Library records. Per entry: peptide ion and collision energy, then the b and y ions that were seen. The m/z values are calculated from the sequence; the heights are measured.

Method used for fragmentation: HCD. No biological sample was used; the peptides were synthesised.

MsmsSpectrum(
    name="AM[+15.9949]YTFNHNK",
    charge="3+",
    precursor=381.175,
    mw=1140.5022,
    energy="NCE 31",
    peaks=[(147.113, 1000, "y1"), (219.080, 360, "b2"), (261.156, 590, "y2"), (330.167, 260, "y5 2+"), (380.690, 360, "y6 2+"), (398.215, 500, "y3"), (462.222, 330, "y7 2+"), (483.191, 120, "b4"), (512.258, 530, "y4"), (659.326, 570, "y5"), (760.374, 760, "y6"), (923.437, 90, "y7")]
)

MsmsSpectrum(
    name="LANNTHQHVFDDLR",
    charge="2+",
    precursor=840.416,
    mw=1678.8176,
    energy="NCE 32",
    peaks=[(175.119, 130, "y1"), (288.203, 1000, "y2"), (403.230, 200, "y3"), (413.214, 30, "b4"), (514.262, 40, "b5"), (518.257, 60, "y4"), (583.789, 90, "y9 2+"), (634.313, 80, "y10 2+"), (651.321, 100, "b6"), (665.325, 170, "y5"), (691.334, 60, "y11 2+"), (696.818, 50, "b12 2+"), (748.355, 130, "y12 2+"), (764.394, 150, "y6"), (779.379, 180, "b7"), (783.874, 100, "y13 2+"), (901.453, 390, "y7"), (916.438, 100, "b8"), (1015.507, 110, "b9"), (1029.511, 270, "y8"), (1166.570, 210, "y9"), (1267.618, 50, "y10"), (1277.602, 50, "b11"), (1381.661, 50, "y11"), (1392.629, 280, "b12")]
)

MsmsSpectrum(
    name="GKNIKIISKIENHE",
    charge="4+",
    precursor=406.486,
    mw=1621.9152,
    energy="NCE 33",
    peaks=[(148.060, 550, "y1"), (186.124, 880, "b2"), (271.176, 80, "b5 2+"), (285.119, 1000, "y2"), (300.167, 710, "b3"), (321.148, 100, "y5 2+"), (327.719, 140, "b6 2+"), (328.218, 50, "b9 3+"), (385.196, 300, "y6 2+"), (399.162, 480, "y3"), (413.251, 580, "b4"), (427.777, 40, "b8 2+"), (428.712, 770, "y7 2+"), (479.940, 140, "y12 3+"), (485.254, 700, "y8 2+"), (491.824, 40, "b9 2+"), (528.205, 870, "y4"), (541.346, 290, "b5"), (541.796, 320, "y9 2+"), (605.843, 180, "y10 2+"), (641.289, 850, "y5"), (654.430, 170, "b6"), (767.514, 70, "b7"), (769.384, 210, "y6"), (854.546, 40, "b8"), (856.416, 670, "y7"), (969.500, 110, "y8")]
)

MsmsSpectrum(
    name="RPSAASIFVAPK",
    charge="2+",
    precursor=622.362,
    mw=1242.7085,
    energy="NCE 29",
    peaks=[(147.113, 80, "y1"), (244.166, 1000, "y2"), (315.203, 240, "y3"), (342.195, 30, "b7 2+"), (414.271, 30, "y4"), (415.730, 140, "b8 2+"), (465.264, 90, "b9 2+"), (500.782, 30, "b10 2+"), (561.340, 20, "y5"), (570.299, 20, "b6"), (683.383, 140, "b7"), (830.452, 220, "b8"), (929.520, 220, "b9"), (1000.557, 700, "b10"), (1087.615, 40, "y11")]
)

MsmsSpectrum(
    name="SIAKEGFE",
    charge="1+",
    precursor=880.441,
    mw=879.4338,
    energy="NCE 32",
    peaks=[(201.123, 470, "b2"), (272.160, 250, "b3"), (295.129, 100, "y2"), (400.255, 230, "b4"), (481.193, 110, "y4"), (529.298, 1000, "b5"), (586.320, 470, "b6"), (609.288, 840, "y5"), (680.325, 700, "y6"), (733.388, 310, "b7")]
)

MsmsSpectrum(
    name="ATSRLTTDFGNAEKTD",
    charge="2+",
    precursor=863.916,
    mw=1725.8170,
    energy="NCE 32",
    peaks=[(173.092, 60, "b2"), (235.092, 110, "y2"), (363.187, 580, "y3"), (416.225, 100, "b4"), (492.230, 170, "y4"), (529.309, 90, "b5"), (582.786, 130, "b11 2+"), (618.304, 210, "b12 2+"), (630.357, 100, "b6"), (734.332, 90, "y7"), (797.397, 470, "b15 2+"), (846.432, 1000, "b8"), (881.400, 150, "y8"), (993.500, 210, "b9"), (1050.521, 170, "b10"), (1164.564, 290, "b11"), (1235.601, 340, "b12"), (1364.644, 860, "b13")]
)

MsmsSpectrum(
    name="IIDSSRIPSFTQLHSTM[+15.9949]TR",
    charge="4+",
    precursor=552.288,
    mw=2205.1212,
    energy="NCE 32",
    peaks=[(175.119, 200, "y1"), (212.105, 20, "y3 2+"), (227.175, 130, "b2"), (276.167, 10, "y2"), (336.687, 20, "b6 2+"), (342.202, 10, "b3"), (374.674, 170, "y6 2+"), (423.202, 20, "y3"), (431.216, 60, "y7 2+"), (495.245, 20, "y8 2+"), (524.250, 60, "y4"), (545.769, 40, "y9 2+"), (595.316, 20, "b16 3+"), (611.282, 280, "y5"), (619.303, 20, "y10 2+"), (622.316, 230, "y16 3+"), (660.658, 1000, "y17 3+"), (662.819, 30, "y11 2+"), (672.367, 60, "b6"), (673.359, 30, "b12 2+"), (698.353, 350, "y18 3+"), (711.346, 80, "y12 2+"), (748.341, 310, "y6"), (861.425, 90, "y7"), (889.454, 10, "y15 2+"), (989.483, 40, "y8"), (990.484, 40, "y17 2+"), (1090.531, 10, "y9"), (1345.711, 30, "b12")]
)

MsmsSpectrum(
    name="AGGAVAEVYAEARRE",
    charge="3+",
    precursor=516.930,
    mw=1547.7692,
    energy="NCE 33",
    peaks=[(129.066, 110, "b2"), (186.087, 230, "b3"), (257.124, 150, "b4"), (266.154, 10, "y4 2+"), (304.162, 10, "y2"), (356.193, 30, "b5"), (447.725, 30, "y7 2+"), (497.259, 140, "y8 2+"), (531.300, 20, "y4"), (561.781, 220, "y9 2+"), (597.299, 1000, "y10 2+"), (646.833, 610, "y11 2+"), (682.352, 130, "y12 2+"), (710.863, 370, "y13 2+"), (739.373, 450, "y14 2+"), (894.443, 10, "y7")]
)

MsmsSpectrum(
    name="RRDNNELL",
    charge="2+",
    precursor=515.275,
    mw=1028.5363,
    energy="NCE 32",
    peaks=[(132.102, 90, "y1"), (245.186, 100, "y2"), (271.643, 60, "b4 2+"), (313.210, 50, "b2"), (328.665, 130, "b5 2+"), (393.186, 1000, "b6 2+"), (428.236, 120, "b3"), (449.728, 380, "b7 2+"), (542.279, 20, "b4"), (602.314, 20, "y5"), (656.322, 20, "b5"), (785.365, 30, "b6"), (873.442, 20, "y7")]
)

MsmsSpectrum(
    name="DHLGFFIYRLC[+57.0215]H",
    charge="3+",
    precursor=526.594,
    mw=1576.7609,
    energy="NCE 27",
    peaks=[(156.077, 360, "y1"), (253.093, 1000, "b2"), (316.107, 60, "y2"), (366.177, 340, "b3"), (374.682, 30, "y5 2+"), (423.199, 40, "b4"), (429.191, 30, "y3"), (431.224, 50, "y6 2+"), (504.758, 130, "y7 2+"), (570.267, 70, "b5"), (575.296, 40, "b9 2+"), (578.292, 110, "y8 2+"), (585.293, 60, "y4"), (606.803, 830, "y9 2+"), (631.838, 30, "b10 2+"), (663.345, 810, "y10 2+"), (711.853, 130, "b11 2+"), (717.336, 100, "b6"), (748.356, 210, "y5"), (830.420, 20, "b7"), (861.440, 90, "y6"), (1008.508, 50, "y7")]
)

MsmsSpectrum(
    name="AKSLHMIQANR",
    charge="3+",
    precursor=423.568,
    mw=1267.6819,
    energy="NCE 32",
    peaks=[(175.119, 360, "y1"), (200.139, 140, "b2"), (269.161, 170, "b5 2+"), (289.162, 50, "y2"), (301.174, 20, "y5 2+"), (334.681, 20, "b6 2+"), (360.199, 370, "y3"), (391.223, 40, "b7 2+"), (435.224, 830, "y7 2+"), (488.258, 950, "y4"), (491.766, 60, "y8 2+"), (535.282, 350, "y9 2+"), (537.314, 360, "b5"), (599.330, 120, "y10 2+"), (601.342, 1000, "y5"), (668.355, 90, "b6"), (732.382, 930, "y6"), (781.439, 30, "b7"), (869.441, 200, "y7")]
)

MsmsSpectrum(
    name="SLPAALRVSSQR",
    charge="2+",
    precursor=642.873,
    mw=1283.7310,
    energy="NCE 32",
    peaks=[(175.119, 500, "y1"), (542.815, 1000, "y10 2+"), (576.310, 167, "y5"), (1110.627, 167, "b11")]
)

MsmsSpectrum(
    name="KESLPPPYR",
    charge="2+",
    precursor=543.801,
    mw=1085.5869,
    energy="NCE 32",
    peaks=[(175.119, 70, "y1"), (258.145, 110, "b2"), (315.174, 50, "y5 2+"), (345.177, 30, "b3"), (435.235, 30, "y3"), (458.261, 90, "b4"), (532.288, 140, "y4"), (555.314, 10, "b5"), (629.341, 1000, "y5"), (742.425, 70, "y6"), (829.457, 380, "y7"), (958.499, 240, "y8")]
)

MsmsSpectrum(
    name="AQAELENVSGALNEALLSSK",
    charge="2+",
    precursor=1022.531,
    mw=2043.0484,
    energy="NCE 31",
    peaks=[(147.113, 60, "y1"), (200.103, 420, "b2"), (234.145, 160, "y2"), (271.140, 280, "b3"), (321.177, 350, "y3"), (400.183, 320, "b4"), (434.261, 280, "y4"), (513.267, 140, "b5"), (547.345, 170, "y5"), (618.382, 180, "y6"), (642.309, 140, "b6"), (747.425, 80, "y7"), (756.352, 130, "b7"), (855.421, 170, "b8"), (861.468, 210, "y8"), (974.552, 190, "y9"), (1045.589, 70, "y10"), (1102.610, 380, "y11"), (1189.642, 1000, "y12"), (1288.711, 220, "y13"), (1402.754, 230, "y14"), (1531.796, 140, "y15"), (1644.880, 30, "y16")]
)